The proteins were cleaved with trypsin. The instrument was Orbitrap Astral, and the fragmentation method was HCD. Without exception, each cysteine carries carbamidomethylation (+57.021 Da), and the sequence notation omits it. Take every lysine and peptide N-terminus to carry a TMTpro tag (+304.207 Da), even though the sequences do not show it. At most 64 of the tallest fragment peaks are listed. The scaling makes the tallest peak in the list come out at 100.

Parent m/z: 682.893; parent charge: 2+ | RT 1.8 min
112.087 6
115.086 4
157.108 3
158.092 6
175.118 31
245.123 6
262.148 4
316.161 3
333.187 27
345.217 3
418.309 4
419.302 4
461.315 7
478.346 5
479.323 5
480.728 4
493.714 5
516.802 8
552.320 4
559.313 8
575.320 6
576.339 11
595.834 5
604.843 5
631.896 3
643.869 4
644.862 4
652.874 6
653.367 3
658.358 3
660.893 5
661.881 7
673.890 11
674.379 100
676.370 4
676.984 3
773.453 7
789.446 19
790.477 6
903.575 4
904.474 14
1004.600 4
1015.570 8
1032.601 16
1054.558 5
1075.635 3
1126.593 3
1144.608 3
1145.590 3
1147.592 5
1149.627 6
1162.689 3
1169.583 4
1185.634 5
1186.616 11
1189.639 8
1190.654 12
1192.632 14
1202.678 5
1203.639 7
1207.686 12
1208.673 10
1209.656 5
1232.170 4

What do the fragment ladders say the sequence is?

Neutral precursor mass: 1363.771 Da, from m/z 682.893 at charge 2+.

For the y series, read from the C-terminus and start from water plus a proton (19.018):
y1 175.118: +156.100 = R
y2 262.148: +87.030 = S
y3 333.187: +71.039 = A
y5 575.320: +242.133 = a gap that may be E + L/I (this step gives no order)
y6 676.370: +101.050 = T
y7 789.446: +113.076 = L/I
y8 904.474: +115.028 = D
Remainder from the last y ion to MH+: 460.30 = R with the terminal +304.21

b ions, from the N-terminus, starting at a proton (1.007):
b1 461.315: +460.308 = R with the terminal +304.21
b2 576.339: +115.024 = D
b4 790.477: +214.138 = a gap that may be L/I + T (this step gives no order)
b5 903.575: +113.098 = L/I
b6 1032.601: +129.026 = E
b8 1190.654: +158.053 = a gap that may be A + S, or G + T (this step gives no order)
The gap from the last b ion to the whole peptide (MH+, less water) is 156.11, which corresponds to R

The peptide in the match is RDITLEASR, at 1363.774 Da by calculation. The masses do not tell L from I, so that choice is not read from the ladders.

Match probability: 99%
Identified fragments: {"y1": 175.118, "y2": 262.148, "y3": 333.187, "y5": 575.320, "y6": 676.370, "y7": 789.446, "y8": 904.474, "b1": 461.315, "b2": 576.339, "b4": 790.477, "b5": 903.575, "b6": 1032.601, "b6++": 516.802, "b7++": 552.320, "b8": 1190.654, "b8++": 595.834, "y1-H2O": 157.108, "y1-NH3": 158.092, "y2-NH3": 245.123, "y3-NH3": 316.161, "y6-H2O": 658.358, "b2-NH3": 559.313, "b4-NH3": 773.453, "b6-NH3": 1015.570, "a6": 1004.600, "prec-H2O++": 673.890, "prec-NH3++": 674.379, "immonium R-NH3": 112.087}